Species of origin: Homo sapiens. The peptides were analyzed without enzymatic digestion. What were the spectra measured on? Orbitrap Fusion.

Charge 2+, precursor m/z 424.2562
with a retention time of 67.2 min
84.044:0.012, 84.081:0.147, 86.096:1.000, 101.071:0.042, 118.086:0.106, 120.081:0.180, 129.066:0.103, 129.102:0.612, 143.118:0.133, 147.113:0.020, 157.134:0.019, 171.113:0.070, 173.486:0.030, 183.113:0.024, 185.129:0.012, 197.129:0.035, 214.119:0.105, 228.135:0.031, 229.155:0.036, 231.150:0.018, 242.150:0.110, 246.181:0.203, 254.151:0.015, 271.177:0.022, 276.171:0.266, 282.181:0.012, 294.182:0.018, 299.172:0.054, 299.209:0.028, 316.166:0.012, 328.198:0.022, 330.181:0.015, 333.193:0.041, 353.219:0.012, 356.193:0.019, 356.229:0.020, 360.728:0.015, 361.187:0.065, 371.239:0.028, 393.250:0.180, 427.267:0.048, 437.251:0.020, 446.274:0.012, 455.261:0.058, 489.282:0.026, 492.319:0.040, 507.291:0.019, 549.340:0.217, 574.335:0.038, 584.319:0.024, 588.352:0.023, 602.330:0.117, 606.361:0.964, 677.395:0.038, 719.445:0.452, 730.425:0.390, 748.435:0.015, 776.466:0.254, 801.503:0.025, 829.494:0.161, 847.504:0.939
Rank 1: AGLGGVFKV
Estimated probability: 99%
Other possibilities: n/a
Mods: none
Calculated monoisotopic mass: 846.4963 Da
Backbone bonds with an ion: 8 of 8
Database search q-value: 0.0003
Protein's organism: Homo sapiens
Observed mass: 846.498 Da
What each peak is: 84.08 imm(K-17); 86.10 imm(L/I); 101.07 a2; 118.09 y1; 120.08 imm(F); 129.07 b2; 143.12 int GL-28; 171.11 int GL; 214.12 int GGV; 228.14 int GLG; 229.16 y2-17; 242.15 b3; 246.18 y2; 271.18 a4; 276.17 int FK; 299.17 b4; 328.20 a5; 356.19 b5; 361.19 int GGVF; 393.25 y3; 427.27 a6; 437.25 b6-18; 455.26 b6; 492.32 y4; 549.34 y5; 574.34 a7; 584.32 b7-18; 602.33 b7; 606.36 y6; 719.45 y7; 730.43 b8; 776.47 y8; 847.50 precursor